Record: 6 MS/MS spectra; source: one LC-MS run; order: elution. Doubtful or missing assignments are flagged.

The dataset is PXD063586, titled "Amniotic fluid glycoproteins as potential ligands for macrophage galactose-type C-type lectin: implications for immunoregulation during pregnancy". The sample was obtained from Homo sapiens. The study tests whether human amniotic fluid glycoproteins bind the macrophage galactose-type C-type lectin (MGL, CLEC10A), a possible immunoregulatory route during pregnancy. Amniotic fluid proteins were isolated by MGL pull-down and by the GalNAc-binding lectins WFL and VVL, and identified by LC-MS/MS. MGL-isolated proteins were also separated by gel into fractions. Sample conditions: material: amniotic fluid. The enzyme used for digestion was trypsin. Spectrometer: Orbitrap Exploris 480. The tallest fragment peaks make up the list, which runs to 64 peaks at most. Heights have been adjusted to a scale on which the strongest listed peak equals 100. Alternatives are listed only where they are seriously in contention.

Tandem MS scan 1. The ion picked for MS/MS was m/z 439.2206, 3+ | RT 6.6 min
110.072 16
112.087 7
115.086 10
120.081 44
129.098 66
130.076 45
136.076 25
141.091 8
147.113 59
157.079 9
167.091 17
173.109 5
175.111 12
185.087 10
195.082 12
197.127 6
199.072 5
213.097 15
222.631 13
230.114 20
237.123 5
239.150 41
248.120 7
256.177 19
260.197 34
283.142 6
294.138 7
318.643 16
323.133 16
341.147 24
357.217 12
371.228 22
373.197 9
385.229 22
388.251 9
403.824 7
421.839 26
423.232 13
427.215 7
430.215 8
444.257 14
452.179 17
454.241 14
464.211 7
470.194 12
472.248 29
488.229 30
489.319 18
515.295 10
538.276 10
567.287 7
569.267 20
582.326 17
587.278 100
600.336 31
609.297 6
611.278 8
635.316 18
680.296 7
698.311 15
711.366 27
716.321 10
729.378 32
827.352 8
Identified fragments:
mz,ion
147.113,y1 +K
260.197,y2 +I
388.251,y3 +Q
600.336,y5 +E[Dehydrated]T
729.378,y6 +E
256.177,b2 +VR
472.248,b4 +ES
587.278,b5 +D
716.321,b6 +E
827.352,b7 +E[Dehydrated]
371.228,y3-NH3
582.326,y5-H2O
711.366,y6-H2O
239.150,b2-NH3
454.241,b4-H2O
569.267,b5-H2O
698.311,b6-H2O
444.257,a4
230.114,internal TQ
323.133,internal E[Dehydrated]TQ-H2O
341.147,internal E[Dehydrated]TQ
112.087,immonium R-NH3
Putative peptide: VRESDEE[Dehydrated]TQIK
Confidence: 0.70
Not ruled out: VRESDEET[Dehydrated]QIK (0.15); VRESDE[Dehydrated]ETQIK (0.05)
Protein match: Apolipoprotein B-100 (APOB, P04114)

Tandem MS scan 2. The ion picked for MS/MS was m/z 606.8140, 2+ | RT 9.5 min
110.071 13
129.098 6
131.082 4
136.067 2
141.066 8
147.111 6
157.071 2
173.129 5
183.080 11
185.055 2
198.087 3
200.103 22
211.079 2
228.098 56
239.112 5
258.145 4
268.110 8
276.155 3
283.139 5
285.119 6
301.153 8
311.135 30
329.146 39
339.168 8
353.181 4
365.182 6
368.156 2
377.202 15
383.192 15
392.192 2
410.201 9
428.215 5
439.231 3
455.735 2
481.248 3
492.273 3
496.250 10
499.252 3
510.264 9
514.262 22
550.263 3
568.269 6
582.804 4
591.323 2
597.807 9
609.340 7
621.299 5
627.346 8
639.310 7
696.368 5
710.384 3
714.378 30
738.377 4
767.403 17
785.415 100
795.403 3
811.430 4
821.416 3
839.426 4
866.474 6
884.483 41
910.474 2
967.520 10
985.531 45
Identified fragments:
mz,ion
147.111,y1 +K
276.155,y2 +E
377.202,y3 +T
514.262,y4 +H
627.346,y5 +L
714.378,y6 +S
785.415,y7 +A
884.483,y8 +V
985.531,y9 +T
228.098,b2 +[Delta:H(2)C(2)]-SN
329.146,b3 +T
428.215,b4 +V
499.252,b5 +A
258.145,y2-H2O
496.250,y4-H2O
609.340,y5-H2O
696.368,y6-H2O
767.403,y7-H2O
866.474,y8-H2O
967.520,y9-H2O
311.135,b3-H2O
410.201,b4-H2O
568.269,b6-H2O
200.103,a2
301.153,a3
597.807,precursor-H2O++
239.112,internal HT
368.156,internal HTE
439.231,internal SLHT
110.071,immonium H
Putative peptide: [Delta:H(2)C(2)]-SNTVASLHTEK
Confidence: 0.85
Theoretical neutral mass: 1211.6146 Da | Mass error: -1.0 ppm | Bond coverage: 9 of 10 | Protein match: Apolipoprotein B-100 (APOB, P04114)

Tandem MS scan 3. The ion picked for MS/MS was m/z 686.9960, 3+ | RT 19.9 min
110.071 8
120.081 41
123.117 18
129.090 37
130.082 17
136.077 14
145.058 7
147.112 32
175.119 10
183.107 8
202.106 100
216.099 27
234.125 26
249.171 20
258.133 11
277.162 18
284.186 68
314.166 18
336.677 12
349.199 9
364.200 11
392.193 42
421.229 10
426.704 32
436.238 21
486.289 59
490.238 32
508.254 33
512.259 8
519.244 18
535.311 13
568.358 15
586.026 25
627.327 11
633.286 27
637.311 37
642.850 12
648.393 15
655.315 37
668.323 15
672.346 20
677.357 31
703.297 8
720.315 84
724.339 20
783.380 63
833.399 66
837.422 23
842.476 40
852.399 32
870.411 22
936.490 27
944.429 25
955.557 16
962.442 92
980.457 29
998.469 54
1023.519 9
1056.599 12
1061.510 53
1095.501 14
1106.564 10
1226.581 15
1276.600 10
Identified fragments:
mz,ion
147.112,y1 +K
519.244,y4 +DQE
633.286,y5 +N
720.315,y6 +S
833.399,y7 +L
962.442,y8 +E
1061.510,y9 +V
1276.600,y11 +SQ
277.162,b2 +[Delta:H(2)C(2)]-IH
364.200,b3 +S
508.254,b5 +GS
655.315,b6 +F
783.380,b7 +Q
392.193,b7++
870.411,b8 +S
998.469,b9 +Q
1226.581,b11 +VE
703.297,y6-NH3
944.429,y8-H2O
130.082,b2-H2O++
202.106,b4-H2O++
490.238,b5-H2O
637.311,b6-H2O
852.399,b8-H2O
426.704,b8-H2O++
980.457,b9-H2O
249.171,a2
627.327,a6
216.099,internal QS
110.071,immonium H
120.081,immonium F
Putative peptide: [Delta:H(2)C(2)]-IHSGSFQSQVELSNDQEK
Confidence: 0.85
Theoretical neutral mass: 2057.9654 Da | Mass error: +0.4 ppm | Bond coverage: 13 of 17 | Protein match: Apolipoprotein B-100 (APOB, P04114)

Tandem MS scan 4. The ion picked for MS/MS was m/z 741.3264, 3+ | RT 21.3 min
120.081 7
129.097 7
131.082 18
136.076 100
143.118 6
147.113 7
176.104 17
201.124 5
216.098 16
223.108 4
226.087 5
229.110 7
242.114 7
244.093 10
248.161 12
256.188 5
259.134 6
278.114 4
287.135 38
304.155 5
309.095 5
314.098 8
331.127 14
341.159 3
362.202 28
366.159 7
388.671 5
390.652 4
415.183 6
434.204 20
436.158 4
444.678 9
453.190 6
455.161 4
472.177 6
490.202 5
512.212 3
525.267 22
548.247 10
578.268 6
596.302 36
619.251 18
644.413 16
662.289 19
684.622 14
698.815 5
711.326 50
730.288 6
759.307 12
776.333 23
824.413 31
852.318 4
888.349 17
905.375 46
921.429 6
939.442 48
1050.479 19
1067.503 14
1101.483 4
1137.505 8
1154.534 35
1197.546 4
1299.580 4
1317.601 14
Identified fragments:
mz,ion
147.113,y1 +K
248.161,y2 +T
362.202,y3 +N
525.267,y4 +Y
596.302,y5 +A
711.326,y6 +D
824.413,y7 +L
939.442,y8 +D
1067.503,y9 +Q
1154.534,y10 +S
1317.601,y11 +Y
287.135,b2 +[Carbamidomethyl]-TQ
434.204,b3 +F
548.247,b4 +N
662.289,b5 +N
776.333,b6 +N
905.375,b7 +E
921.429,y8-H2O
1050.479,y9-NH3
1137.505,y10-NH3
1299.580,y11-H2O
759.307,b6-NH3
888.349,b7-NH3
131.082,a1
216.098,internal SQ
244.093,internal NE
278.114,internal YN
331.127,internal SQD
415.183,internal DLDA
472.177,internal NNNE
490.202,internal FNNN
120.081,immonium F
136.076,immonium Y
Putative peptide: [Carbamidomethyl]-TQFNNNEYSQDLDAYNTK
Confidence: 0.70

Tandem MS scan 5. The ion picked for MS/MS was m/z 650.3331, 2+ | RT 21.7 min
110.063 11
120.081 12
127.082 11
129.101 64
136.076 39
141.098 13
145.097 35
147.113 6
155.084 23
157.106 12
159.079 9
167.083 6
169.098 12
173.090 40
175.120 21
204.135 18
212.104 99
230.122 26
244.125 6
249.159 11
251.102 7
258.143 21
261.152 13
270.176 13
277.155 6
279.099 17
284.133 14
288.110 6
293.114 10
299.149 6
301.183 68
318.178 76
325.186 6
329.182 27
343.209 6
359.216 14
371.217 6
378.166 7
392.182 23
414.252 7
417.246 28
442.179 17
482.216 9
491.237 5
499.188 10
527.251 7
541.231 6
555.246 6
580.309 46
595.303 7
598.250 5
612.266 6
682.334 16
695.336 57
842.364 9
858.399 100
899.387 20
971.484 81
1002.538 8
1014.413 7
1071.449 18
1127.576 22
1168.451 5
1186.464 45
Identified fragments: no assignments
Putative peptide: not identified

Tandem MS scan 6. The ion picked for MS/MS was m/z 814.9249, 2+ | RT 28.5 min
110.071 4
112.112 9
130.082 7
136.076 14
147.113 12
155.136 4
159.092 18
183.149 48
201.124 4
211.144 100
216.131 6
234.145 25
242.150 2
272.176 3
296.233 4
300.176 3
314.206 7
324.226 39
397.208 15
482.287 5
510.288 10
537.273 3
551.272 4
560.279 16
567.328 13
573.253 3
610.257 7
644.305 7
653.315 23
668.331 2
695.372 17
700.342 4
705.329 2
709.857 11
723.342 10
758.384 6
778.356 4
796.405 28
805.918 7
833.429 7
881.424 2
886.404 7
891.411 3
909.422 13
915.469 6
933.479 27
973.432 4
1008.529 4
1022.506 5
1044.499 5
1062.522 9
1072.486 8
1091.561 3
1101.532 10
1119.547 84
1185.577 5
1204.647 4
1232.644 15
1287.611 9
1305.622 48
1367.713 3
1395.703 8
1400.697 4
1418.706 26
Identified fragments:
mz,ion
147.113,y1 +K
234.145,y2 +S
397.208,y3 +Y
510.288,y4 +L
695.372,y6 +GQ
933.479,y8 +HT
1062.522,y9 +E
1305.622,y11 +WG
653.315,y11++
1418.706,y12 +L
709.857,y12++
211.144,b2 +[Delta:H(2)C(2)]-LA
324.226,b3 +L
567.328,b5 +WG
833.429,b7 +EH
1119.547,b10 +TGQ
560.279,b10++
1232.644,b11 +L
1395.703,b12 +Y
216.131,y2-H2O
915.469,y8-H2O
1044.499,y9-H2O
1287.611,y11-H2O
644.305,y11-H2O++
1400.697,y12-H2O
551.272,b10-H2O++
112.112,a1
183.149,a2
296.233,a3
1091.561,a10
1204.647,a11
1367.713,a12
805.918,precursor-H2O++
242.150,internal QL
110.071,immonium H
136.076,immonium Y
159.092,immonium W
Putative peptide: [Delta:H(2)C(2)]-LALWGEHTGQLYSK
Confidence: 0.80